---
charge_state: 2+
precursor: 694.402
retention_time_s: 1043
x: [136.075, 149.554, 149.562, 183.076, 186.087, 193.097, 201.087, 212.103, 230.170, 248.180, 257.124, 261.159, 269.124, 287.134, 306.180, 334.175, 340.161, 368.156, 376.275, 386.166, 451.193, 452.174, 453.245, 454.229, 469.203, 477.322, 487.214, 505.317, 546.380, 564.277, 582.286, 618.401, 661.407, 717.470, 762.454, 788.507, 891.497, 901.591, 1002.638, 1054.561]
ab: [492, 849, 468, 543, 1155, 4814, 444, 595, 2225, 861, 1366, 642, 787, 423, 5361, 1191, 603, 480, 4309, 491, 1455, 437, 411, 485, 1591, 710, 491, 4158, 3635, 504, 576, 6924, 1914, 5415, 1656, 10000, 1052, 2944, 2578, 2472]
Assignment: EAGQTIAVIEK[+229.1629] (confidence 0.99)
Modifications: a TMT 6/10/11-plex tag on K11
Matched intensity: 61%
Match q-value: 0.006
From protein: Triosephosphate isomerase (CTHT_0025650, G0S613)
Residues: 135-145
Species: Chaetomium thermophilum
Residues the ladder does not order: E1-A2, G3-Q4
Annotation:
y1+: 376.28
y2+: 505.32
y3+: 618.40
y4+: 717.47
y5+: 788.51
y6+: 901.59
y7+: 1002.64
b2+: 201.09
b4+: 386.17
b5+: 487.21
b2-H2O+: 183.08
b4-H2O+: 368.16
b5-H2O+: 469.20
b6-H2O+: 582.29
internal-GQ: 186.09
internal-AGQ: 257.12
internal-GQT-H2O: 269.12
internal-GQT: 287.13
tag ion: 230.17

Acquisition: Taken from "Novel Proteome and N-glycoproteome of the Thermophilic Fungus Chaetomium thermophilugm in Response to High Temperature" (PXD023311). The origin of the sample is Thermochaetoides thermophila. Recorded for this sample: strain: CGMCC 3.17990; material: mycelium; medium: CCM medium; time: 3 days growth; temperature: 30, 50 and 55 °C mixed in one TMT set; fraction: 6. Protein digestion was performed with trypsin. Spectra were acquired by HCD fragmentation; the instrument was Q Exactive Plus.